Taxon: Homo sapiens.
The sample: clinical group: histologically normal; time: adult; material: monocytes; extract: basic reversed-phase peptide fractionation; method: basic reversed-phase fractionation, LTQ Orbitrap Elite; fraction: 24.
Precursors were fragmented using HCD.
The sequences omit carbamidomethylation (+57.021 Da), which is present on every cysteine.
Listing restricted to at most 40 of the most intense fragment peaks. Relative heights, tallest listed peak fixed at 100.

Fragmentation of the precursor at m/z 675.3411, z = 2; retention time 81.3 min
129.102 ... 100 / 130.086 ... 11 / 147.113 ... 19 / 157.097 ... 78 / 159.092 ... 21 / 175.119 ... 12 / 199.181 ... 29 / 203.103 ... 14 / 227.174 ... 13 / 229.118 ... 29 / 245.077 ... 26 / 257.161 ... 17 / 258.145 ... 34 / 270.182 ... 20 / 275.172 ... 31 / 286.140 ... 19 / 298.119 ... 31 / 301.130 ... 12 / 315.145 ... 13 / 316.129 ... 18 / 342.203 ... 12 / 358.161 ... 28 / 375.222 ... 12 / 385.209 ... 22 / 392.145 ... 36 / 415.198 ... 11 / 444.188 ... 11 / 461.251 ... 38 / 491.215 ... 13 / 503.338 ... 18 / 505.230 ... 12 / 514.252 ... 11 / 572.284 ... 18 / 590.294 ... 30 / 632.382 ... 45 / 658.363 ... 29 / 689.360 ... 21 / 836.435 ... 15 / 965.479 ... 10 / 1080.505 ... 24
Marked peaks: y1 at 147.113; y2 at 275.172; y3 at 461.251; y4 at 590.294; y5 at 689.360; y6 at 836.435; y7 at 965.479; y8 at 1080.505; b1 at 157.097; b2 at 270.182; b3 at 385.209; b4 at 514.252; y1-NH3 at 130.086; y2-H2O at 257.161; y2-NH3 at 258.145; y4-H2O at 572.284; a1 at 129.102; int(LD) at 229.118; int(DE) at 245.077; int(EW-H2O) at 298.119; int(WQ) at 315.145; int(EW) at 316.129; int(LDE) at 358.161; int(DEF) at 392.145; int(VEW) at 415.198; int(EWQ) at 444.188; int(DEFV) at 491.215; int(LDEF) at 505.230; Imm-W at 159.092
Proposed peptide: [Carbamyl]-LLDEFVEWQK (confidence 99%)
Calculated monoisotopic mass: 1348.6663 Da
Intensity explained: 78%
Backbone bonds with an ion: 9 of 9
Protein match: DCN1-like protein 5 (DCUN1D5, Q9BTE7)
Location: 223-232
Protein's organism: Homo sapiens
Precursor neutral mass: 1348.668 Da
Order taken from the database: none